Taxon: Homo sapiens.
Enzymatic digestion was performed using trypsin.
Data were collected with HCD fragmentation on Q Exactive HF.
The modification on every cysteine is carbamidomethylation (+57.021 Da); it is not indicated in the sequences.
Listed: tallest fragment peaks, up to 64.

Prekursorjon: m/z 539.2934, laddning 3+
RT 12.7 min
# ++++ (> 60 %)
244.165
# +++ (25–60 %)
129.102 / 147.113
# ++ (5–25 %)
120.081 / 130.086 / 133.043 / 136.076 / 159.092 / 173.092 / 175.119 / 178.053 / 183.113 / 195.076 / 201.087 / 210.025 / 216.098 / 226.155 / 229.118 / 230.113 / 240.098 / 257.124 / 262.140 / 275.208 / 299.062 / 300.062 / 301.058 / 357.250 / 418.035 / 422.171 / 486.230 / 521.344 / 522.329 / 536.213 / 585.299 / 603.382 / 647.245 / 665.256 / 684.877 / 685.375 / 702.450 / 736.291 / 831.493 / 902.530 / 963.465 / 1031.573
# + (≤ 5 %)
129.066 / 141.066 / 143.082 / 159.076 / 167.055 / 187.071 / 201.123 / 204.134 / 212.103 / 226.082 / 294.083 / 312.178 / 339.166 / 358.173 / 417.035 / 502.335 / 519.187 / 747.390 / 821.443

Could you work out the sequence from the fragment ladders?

The precursor ion (m/z 539.2934, charge 3+) has a neutral mass of 1614.858 Da.

Beginning at water plus a proton (19.018), read the y ions from the C-terminus:
y1 147.113: +128.095 = K
y2 275.208: +128.095 = K
y4 502.335: +227.127 = a gap that may be A + R, or L/I + N, or Q + V (this step gives no order)
y5 603.382: +101.047 = T
y6 702.450: +99.068 = V
y7 831.493: +129.043 = E
y8 902.530: +71.037 = A
y9 1031.573: +129.043 = E
From the last y ion to the whole peptide (MH+): 584.29 = an unassigned stretch

b ions: N-terminus first, starting mass one proton (1.007):
b2 230.113: +229.106 = a gap that may be Q + T (this step gives no order)
b3 358.173: +128.060 = Q
b4 486.230: +128.057 = Q
b5 585.299: +99.069 = V

Combined: (229.106 Da)QQVEAEVT(227.127 Da)KK. These steps give only the mass of each gap.

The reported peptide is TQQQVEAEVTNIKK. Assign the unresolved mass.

The gap of 229.106 is TQ, calculated 229.106.
The gap of 227.127 is NI, calculated 227.127.
Its calculated mass is 1614.858 Da, and the precursor gives 1614.858.

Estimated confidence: 0.99
Peak labels: y1-H2O (129.102) | y1-NH3 (130.086) | y1 (147.113) | b2-H2O (212.103) | b2 (230.113) | y2 (275.208) | b3 (358.173) | b4 (486.230) | y4 (502.335) | b5 (585.299) | y5 (603.382) | y12-H2O++ (684.877) | y12-NH3++ (685.375) | y6 (702.450) | y7 (831.493) | y8 (902.530) | y9 (1031.573)